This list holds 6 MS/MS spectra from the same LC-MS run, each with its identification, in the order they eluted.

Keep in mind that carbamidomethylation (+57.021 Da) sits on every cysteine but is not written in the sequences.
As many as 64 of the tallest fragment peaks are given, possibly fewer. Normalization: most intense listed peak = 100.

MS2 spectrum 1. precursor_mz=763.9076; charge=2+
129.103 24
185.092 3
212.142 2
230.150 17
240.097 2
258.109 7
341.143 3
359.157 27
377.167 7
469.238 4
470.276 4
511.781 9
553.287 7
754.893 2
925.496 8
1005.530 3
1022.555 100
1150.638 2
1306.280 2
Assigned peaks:
230.15	internal TK
258.11	b3-H2O
359.16	b4-H2O
377.17	b4
470.28	internal KPPF
511.78	y9(2+)
553.29	y5
754.89	p-H2O(2+)
925.50	y8
1005.53	y9-NH3
1022.56	y9
1150.64	y10
Match: SSTTKPPFKPHGSR
Chance of being right: 0.90
Modifications: none
Mass error: +0.3 ppm
Share of listed intensity explained: 83%
Neutral mass: 1525.801 Da

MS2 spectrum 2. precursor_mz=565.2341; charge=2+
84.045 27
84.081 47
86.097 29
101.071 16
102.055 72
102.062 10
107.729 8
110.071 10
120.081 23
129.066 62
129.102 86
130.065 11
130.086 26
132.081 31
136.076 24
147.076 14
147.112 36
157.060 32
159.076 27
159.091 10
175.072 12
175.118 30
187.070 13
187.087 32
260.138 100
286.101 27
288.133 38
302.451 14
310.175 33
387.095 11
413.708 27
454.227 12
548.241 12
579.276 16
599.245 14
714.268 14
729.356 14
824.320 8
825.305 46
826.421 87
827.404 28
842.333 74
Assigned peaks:
84.05	imm. E-H2O
84.08	imm. K-NH3
101.07	imm. Q
102.06	imm. E
129.10	y1-H2O
130.09	y1-NH3
136.08	imm. Y
147.11	y1
159.09	imm. W
260.14	a2
288.13	b2
310.18	y2
599.25	y4
714.27	y5
824.32	y6-H2O
825.31	y6-NH3
842.33	y6
Match: TWQDCEYK
Chance of being right: 0.99
Modifications: only the fixed ones
Mass error: -0.9 ppm
Share of listed intensity explained: 53%
Neutral mass: 1128.454 Da

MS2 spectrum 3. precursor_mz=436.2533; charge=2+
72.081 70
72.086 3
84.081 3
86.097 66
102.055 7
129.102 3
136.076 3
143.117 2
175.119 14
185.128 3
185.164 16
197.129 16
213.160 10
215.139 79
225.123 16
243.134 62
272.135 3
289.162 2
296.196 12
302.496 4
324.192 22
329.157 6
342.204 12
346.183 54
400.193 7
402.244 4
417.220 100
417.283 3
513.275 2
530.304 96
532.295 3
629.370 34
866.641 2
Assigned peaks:
72.08	imm. V
86.10	imm. L/I
102.06	a1
175.12	y1
185.13	internal LA
185.16	internal LV-CO
213.16	internal LV
215.14	a2
225.12	b2-H2O
243.13	b2
272.14	y2-NH3
289.16	y2
324.19	b3-H2O
329.16	y3-NH3
342.20	b3
346.18	y3
400.19	y4-NH3
417.22	y4
513.28	y5-NH3
530.30	y5
629.37	y6
Match: ELVLAGNR
Chance of being right: 0.99
Modifications: none
Mass error: -0.3 ppm
Share of listed intensity explained: 92%
Neutral mass: 870.492 Da

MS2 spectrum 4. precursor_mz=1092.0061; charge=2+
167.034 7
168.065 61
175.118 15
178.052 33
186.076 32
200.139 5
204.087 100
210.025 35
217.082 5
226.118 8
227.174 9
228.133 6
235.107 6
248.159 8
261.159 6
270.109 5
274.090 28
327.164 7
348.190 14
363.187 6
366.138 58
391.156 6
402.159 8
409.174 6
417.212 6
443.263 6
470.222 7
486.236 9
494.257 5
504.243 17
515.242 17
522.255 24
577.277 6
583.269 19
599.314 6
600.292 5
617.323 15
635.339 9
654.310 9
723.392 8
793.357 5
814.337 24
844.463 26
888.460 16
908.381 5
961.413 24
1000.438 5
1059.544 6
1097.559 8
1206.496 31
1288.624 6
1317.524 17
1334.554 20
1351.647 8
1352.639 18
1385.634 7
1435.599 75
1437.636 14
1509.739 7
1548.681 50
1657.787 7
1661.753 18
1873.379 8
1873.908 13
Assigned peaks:
248.16	y2
348.19	internal SFI
363.19	y3
409.17	internal SSSF
494.26	a5
504.24	b5-H2O
522.26	b5
583.27	y5
617.32	b6-H2O
635.34	b6
654.31	y6
814.34	y7
961.41	y8
1206.50	y10
1317.52	y11-NH3
1334.55	y11
1351.65	b12-H2O
1352.64	b12-NH3
1435.60	y12
1548.68	y13
1657.79	b15
1661.75	y14
Match: LSSSFIITQNMFCAGYDTK
Chance of being right: 0.99
Modifications: only the fixed ones
Mass error: -4.5 ppm
Share of listed intensity explained: 40%
Neutral mass: 2181.998 Da

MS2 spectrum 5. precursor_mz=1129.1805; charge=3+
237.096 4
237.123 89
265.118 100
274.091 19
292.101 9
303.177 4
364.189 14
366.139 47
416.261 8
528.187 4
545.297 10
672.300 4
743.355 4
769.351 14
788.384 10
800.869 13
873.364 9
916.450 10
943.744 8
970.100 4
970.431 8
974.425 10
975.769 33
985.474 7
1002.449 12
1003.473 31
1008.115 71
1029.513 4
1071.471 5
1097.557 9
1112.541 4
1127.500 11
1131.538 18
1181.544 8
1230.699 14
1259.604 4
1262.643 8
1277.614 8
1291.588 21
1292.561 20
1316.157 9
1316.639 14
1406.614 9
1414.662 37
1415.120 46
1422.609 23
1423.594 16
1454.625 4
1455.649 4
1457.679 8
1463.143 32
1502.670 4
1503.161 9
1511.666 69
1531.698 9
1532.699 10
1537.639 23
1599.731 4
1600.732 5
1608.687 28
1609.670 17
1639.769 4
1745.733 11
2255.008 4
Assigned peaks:
237.12	a2
265.12	b2
303.18	y2
364.19	b3
416.26	y3
545.30	y4
672.30	internal PPFSQD
788.38	y6
873.36	y14(2+)
916.45	y7
985.47	y8-H2O
1003.47	y8
1008.12	y25(3+)
1127.50	y18(2+)
1131.54	y9
1291.59	y10
1292.56	y21(2+)
1422.61	y11
1454.63	y24-NH3(2+)
1463.14	y24(2+)
1502.67	y25-H2O(2+)
1503.16	y25-NH3(2+)
1511.67	y25(2+)
1537.64	y12
1608.69	y13
1745.73	y14
2255.01	b19
Match: TYVPPPFSQDLFTFHADMCQSQNEELQR
Chance of being right: 0.99
Modifications: only the fixed ones
Mass error: +0.5 ppm
Share of listed intensity explained: 59%
Neutral mass: 3384.520 Da

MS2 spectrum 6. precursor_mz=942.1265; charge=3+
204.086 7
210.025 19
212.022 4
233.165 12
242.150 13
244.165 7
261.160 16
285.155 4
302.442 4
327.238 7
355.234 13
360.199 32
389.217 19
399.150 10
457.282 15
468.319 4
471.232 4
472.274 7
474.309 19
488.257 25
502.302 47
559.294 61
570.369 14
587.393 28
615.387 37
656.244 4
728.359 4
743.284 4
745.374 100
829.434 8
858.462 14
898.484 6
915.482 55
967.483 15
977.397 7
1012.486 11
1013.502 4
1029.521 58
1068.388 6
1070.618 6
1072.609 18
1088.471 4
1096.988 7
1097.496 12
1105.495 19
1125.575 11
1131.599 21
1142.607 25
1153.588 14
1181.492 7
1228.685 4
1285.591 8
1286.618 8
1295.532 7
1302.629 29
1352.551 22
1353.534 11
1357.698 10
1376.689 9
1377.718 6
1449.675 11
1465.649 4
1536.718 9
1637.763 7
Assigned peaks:
233.17	a2
242.15	internal LGA
261.16	b2
285.16	internal LNG
355.23	internal LGAL
360.20	y3
389.22	internal FLGA
399.15	internal PGED
471.23	y4-NH3
474.31	a5
488.26	y4
502.30	b5
559.29	y5
587.39	a6
615.39	b6
745.37	y6
858.46	y7
915.48	y8
1012.49	y9-NH3
1029.52	y9
1096.99	y20-NH3(2+)
1097.50	y20-NH3(2+) M+1
1105.50	y20(2+)
1125.58	y10-NH3
1142.61	y10
1302.63	y11
Match: LFLGALPGEDSSTSFCLNGLWAQGQR
Chance of being right: 0.99
Modifications: only the fixed ones
Mass error: -2.6 ppm
Share of listed intensity explained: 67%
Neutral mass: 2823.358 Da

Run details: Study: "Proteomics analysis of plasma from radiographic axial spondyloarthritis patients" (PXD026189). Sample origin: Homo sapiens. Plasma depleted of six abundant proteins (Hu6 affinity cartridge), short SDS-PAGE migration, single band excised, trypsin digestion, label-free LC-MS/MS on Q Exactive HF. Sample details: material: depleted plasma; treatment: adalimumab; clinical group: axial spondyloarthritis, responder. The peptides come from proteins digested with trypsin. What were the spectra measured on? Q Exactive HF.